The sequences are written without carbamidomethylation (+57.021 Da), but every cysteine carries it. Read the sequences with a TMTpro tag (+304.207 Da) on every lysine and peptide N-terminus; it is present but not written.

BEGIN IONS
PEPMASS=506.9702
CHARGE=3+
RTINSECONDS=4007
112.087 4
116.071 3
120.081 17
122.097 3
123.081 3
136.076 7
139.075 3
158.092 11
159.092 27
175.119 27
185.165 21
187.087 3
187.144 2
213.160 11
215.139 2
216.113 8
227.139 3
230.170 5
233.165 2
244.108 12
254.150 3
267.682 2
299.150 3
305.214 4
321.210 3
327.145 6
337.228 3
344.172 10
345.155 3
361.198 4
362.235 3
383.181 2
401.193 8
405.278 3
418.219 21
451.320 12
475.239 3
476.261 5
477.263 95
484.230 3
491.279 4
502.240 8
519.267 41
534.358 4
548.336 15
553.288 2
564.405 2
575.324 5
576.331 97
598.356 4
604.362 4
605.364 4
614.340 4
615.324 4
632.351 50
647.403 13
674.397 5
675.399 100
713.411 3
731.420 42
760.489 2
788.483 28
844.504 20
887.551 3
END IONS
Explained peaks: imm. R-NH3 (112.087), y1-NH3 (158.092), imm. W (159.092), y1 (175.119), internal VI-CO (185.165), internal LT-CO (187.144), internal VI (213.160), internal LT (215.139), internal GW-CO (216.113), internal GW (244.108), intact tag (305.214), internal TGW-H2O (327.145), y2-NH3 (344.172), internal TGW (345.155), y2 (361.198), b1 (362.235), y3-NH3 (401.193), y3 (418.219), b2 (477.263), y4-NH3 (502.240), y4 (519.267), a3 (548.336), b3 (576.331), y5-H2O (614.340), y5-NH3 (615.324), y5 (632.351), a4 (647.403), b4 (675.399), y6-H2O (713.411), y6 (731.420), a5 (760.489), b5 (788.483), y7 (844.504), b6 (887.551)
Leading candidate: GDVVIVLTGWR, firm, 99%
Modifications: only the fixed ones; Molecular formula: C64[13C]7H116N16[15N]2O18; Matched intensity: 85%; Bond coverage: 10 of 10; Protein: Pyruvate kinase PKM (PKM, P14618); Location: 506-516; Protein's organism: Homo sapiens; Neutral mass: 1517.889 Da; Stretches of unproven order: none

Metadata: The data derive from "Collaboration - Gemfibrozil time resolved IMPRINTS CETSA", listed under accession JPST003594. Taxonomy: Homo sapiens. Experimental condition: strain: PC3; fraction: 18. Proteins were subjected to digestion with trypsin. Instrument = Q Exactive; fragmentation = HCD.